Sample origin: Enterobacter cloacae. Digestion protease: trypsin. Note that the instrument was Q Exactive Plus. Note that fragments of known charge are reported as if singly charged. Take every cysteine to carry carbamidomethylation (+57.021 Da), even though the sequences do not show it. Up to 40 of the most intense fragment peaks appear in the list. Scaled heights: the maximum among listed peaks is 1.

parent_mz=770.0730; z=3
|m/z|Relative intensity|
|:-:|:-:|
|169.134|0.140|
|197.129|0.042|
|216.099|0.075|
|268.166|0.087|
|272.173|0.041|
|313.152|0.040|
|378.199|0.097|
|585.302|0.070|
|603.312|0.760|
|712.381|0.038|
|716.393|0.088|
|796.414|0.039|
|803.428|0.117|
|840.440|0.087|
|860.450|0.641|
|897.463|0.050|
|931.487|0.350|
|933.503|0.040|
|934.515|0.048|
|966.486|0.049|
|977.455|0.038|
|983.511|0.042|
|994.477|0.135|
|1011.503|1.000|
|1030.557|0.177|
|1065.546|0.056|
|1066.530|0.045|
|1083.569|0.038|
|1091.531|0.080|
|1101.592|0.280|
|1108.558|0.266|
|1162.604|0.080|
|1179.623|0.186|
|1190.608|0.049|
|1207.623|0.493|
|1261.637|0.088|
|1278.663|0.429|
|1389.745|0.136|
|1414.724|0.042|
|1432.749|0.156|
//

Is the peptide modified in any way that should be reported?
No modification to report.

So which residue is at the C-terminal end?
Lysine, i.e. K.

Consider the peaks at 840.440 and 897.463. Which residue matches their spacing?
Delta = 57.023; match: glycine (G) (residue mass 57.021).

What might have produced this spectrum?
{"SQLVHFQGNPVAVAGSIPQSGSK": "almost certain, 99%"}

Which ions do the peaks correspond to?
1011.503	b(9)
603.312	y(6)
860.450	y(9)
1207.623	b(11)
1278.663	b(12)
931.487	y(10)
1101.592	y(12)
1108.558	b(10)
1179.623	a(11)
1030.557	y(11)
169.134	internal-PV-CO
994.477	b(9)-NH3
803.428	y(8)
378.199	y(4)
716.393	y(7)
1261.637	b(12)-NH3
268.166	internal-PVA
840.440	b(7)
1091.531	b(10)-NH3
216.099	b(2)
585.302	y(6)-H2O
897.463	b(8)
1190.608	b(11)-NH3
197.129	internal-PV
983.511	a(9)
313.152	internal-PQS
712.381	b(6)

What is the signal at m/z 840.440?
The ion observed at m/z 840.440 is b(7). It represents the first 7 residues (SQLVHFQ), charge 1+.

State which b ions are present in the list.
b2, b6, b7, b8, b9, b10, b11 and b12.

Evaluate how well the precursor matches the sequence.
The computed m/z is 770.0730; the error is therefore 0.0 ppm.

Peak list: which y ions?
y4, y6, y7, y8, y9, y10, y11 and y12.